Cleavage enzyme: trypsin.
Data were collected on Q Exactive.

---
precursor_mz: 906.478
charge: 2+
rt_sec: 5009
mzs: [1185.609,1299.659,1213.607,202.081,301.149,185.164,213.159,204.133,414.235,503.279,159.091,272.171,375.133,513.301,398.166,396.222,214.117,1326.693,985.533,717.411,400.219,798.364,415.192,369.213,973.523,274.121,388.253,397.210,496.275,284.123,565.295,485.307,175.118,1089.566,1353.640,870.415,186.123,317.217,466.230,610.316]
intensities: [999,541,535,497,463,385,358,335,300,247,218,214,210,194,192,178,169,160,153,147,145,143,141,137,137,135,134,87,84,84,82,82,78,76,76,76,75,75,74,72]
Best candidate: LVSNVNPDANATIDAIGK (prob. 0.99)
Modifications: none | Chemical formula: C77H130N22O28 | Explained intensity: 72% | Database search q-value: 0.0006
Peak identities: a_2 (185.164); y_2-H2O (186.123); SN internal (202.081); y_2 (204.133); b_2 (213.159); NV internal (214.117); PDA internal (284.123); VSN internal (301.149); y_3 (317.217); y_4 (388.253); b_4-H2O (396.222); b_4-NH3 (397.210); NPDA internal (398.166); VSNV internal (400.219); b_4 (414.235); SNVN internal (415.192); a_5 (485.307); b_5-NH3 (496.275); y_5 (503.279); b_5 (513.301); b_6-NH3 (610.316); y_7 (717.411); y_10 (973.523); y_12 (1185.609); y_13 (1299.659)